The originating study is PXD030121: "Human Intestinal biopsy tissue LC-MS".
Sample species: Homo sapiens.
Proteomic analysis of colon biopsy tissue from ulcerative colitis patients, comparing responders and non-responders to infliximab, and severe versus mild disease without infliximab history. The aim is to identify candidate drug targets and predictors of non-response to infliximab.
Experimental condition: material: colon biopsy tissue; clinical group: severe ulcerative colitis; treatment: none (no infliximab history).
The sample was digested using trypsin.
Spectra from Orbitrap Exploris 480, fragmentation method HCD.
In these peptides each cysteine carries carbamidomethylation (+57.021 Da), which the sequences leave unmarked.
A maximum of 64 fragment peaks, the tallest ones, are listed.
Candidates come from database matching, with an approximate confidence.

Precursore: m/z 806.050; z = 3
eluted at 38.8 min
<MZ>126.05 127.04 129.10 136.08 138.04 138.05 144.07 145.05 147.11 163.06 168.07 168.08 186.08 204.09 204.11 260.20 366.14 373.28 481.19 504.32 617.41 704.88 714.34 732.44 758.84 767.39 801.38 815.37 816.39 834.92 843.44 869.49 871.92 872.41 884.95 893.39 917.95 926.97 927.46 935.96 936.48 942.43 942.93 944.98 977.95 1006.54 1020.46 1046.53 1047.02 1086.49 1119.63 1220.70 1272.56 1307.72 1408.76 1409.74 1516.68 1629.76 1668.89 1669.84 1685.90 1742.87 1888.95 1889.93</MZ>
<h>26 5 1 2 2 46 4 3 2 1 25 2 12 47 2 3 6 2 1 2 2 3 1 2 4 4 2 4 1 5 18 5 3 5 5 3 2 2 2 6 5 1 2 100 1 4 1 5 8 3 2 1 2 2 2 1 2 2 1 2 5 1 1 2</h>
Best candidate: YN[Glycan:HexNAc2Hex2]TSTLHHDIMLLK, probability 90%
Calculated mass: 2415.1251 Da | Cleavages seen: 12 of 13 | From protein: Chymase (CMA1, P23946) | Protein positions: 102-115 | Measured neutral mass: 2415.128 Da | Order not shown by the fragments: Y1-N2
What each peak is: 944.98 = Y1^2, 204.09 = oxonium HexNAc, 138.05 = oxonium HexNAc fragment, 168.07 = oxonium HexNAc-2H2O, 843.44 = Y0^2, 186.08 = oxonium HexNAc-H2O, 366.14 = oxonium HexHexNAc, 869.49 = y7, 1046.53 = Y2^2, 1685.90 = Y0, 1006.54 = y8, 144.07 = oxonium HexNAc fragment, 704.88 = y12^2, 260.20 = y2, 147.11 = y1, 373.28 = y3, 1408.76 = y12, 1889.93 = Y1 isotope, 504.32 = y4, 617.41 = y5, 136.08 = immonium Y, 1307.72 = y11, 732.44 = y6, 1119.63 = y9, 129.10 = y1-H2O, 1888.95 = Y1, 1220.70 = y10